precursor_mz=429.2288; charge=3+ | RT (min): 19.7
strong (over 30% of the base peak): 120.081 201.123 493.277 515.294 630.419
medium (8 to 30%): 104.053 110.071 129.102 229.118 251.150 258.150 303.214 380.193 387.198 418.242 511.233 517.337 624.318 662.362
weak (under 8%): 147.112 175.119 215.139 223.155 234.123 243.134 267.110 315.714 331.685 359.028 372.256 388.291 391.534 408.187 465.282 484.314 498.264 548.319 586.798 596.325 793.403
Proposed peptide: LHELMFPDRK (confidence 99%)
Modified residues: none
Precursor mass error: -0.2 ppm
Explained intensity: 70%
Backbone bonds with an ion: 9 of 9
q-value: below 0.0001
Labelled peaks: 515.294 -> y4+ | 120.081 -> Imm-F | 493.277 -> b4+ | 380.193 -> b3+ | 258.150 -> y4++ | 624.318 -> b5+ | 251.150 -> b2+ | 104.053 -> Imm-M | 662.362 -> y5+ | 418.242 -> y3+ | 511.233 -> internal-HELM | 129.102 -> y1-H2O+ | 303.214 -> y2+ | 110.071 -> Imm-H | 243.134 -> internal-EL | 596.325 -> a5+ | 215.139 -> internal-EL-CO | 267.110 -> internal-HE | 498.264 -> y4-NH3+ | 331.685 -> y5++ | 586.798 -> y9++ | 147.112 -> y1+ | 465.282 -> a4+ | 793.403 -> y6+ | 391.534 -> y9+++ | 223.155 -> a2+

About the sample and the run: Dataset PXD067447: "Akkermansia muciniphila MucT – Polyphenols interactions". Material from Akkermansia muciniphila ATCC BAA-835 was analysed. Protein digestion was performed with trypsin. The spectra come from Orbitrap Exploris 480, and fragmentation was by HCD.